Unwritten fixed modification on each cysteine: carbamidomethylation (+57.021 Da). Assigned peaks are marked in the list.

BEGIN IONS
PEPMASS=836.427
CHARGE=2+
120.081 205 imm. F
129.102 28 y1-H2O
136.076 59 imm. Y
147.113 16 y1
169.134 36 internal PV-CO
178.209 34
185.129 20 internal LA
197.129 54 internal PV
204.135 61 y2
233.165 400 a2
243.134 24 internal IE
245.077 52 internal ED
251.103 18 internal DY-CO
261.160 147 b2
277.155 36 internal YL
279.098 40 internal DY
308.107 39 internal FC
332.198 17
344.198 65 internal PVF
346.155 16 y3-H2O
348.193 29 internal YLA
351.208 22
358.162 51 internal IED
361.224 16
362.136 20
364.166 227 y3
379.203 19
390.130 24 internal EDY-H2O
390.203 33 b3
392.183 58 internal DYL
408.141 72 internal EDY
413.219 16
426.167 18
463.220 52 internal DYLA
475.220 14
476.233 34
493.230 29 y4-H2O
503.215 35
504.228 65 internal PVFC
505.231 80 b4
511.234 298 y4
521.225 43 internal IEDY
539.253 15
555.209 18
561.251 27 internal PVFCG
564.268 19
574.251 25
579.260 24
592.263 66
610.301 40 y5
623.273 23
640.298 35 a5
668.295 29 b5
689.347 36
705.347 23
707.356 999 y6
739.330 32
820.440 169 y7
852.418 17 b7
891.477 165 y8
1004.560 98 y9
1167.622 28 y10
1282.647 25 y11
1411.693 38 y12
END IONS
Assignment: FIEDYLAIPVFCGK
Reliability: very high, 99%
Other candidates: none close
PTMs: only the fixed ones | Theoretical neutral mass: 1670.8378 Da | Intensity explained: 89% | Bond coverage: 12 of 13

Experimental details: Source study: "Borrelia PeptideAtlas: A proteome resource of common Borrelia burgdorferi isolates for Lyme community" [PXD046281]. Source species: Borreliella burgdorferi. Conditions of this sample: run type: fraction series; strain: B31-5A4; extract: total proteome, high pH reversed-phase fractionation; fraction: fraction 10.